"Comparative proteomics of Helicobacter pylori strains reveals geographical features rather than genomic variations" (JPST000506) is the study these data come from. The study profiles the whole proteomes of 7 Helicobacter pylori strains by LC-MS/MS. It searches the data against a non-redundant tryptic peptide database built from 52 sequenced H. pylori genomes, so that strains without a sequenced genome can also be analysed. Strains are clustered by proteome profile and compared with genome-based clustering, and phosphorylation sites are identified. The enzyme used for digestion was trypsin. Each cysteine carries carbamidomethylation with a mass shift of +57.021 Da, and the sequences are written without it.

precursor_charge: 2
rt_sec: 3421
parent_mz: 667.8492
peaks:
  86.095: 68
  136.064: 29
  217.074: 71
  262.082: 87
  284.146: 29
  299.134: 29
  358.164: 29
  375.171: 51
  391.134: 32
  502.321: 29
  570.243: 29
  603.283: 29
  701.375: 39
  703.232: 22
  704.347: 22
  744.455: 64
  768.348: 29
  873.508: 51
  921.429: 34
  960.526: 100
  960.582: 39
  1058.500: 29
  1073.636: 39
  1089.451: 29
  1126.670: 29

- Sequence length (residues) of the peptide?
  Residue count: 11.

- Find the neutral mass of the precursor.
  From (m/z − 1.00728) × 2 we get 1333.684 Da.

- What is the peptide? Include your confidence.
  M[Oxidation]NLSEIEELIK
Confidence: 0.99

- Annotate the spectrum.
  - 86.095: Imm-L/I
- 262.082: b2
- 375.171: b3
- 502.321: y4
- 704.347: b6
- 744.455: y6
- 873.508: y7
- 960.526: y8
- 1058.500: b9-NH3
- 1073.636: y9

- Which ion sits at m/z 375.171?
  The identity of the m/z 375.171 peak is b3: the first 3 residues (MNL), charge 1+.

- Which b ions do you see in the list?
  b2, b3 and b6.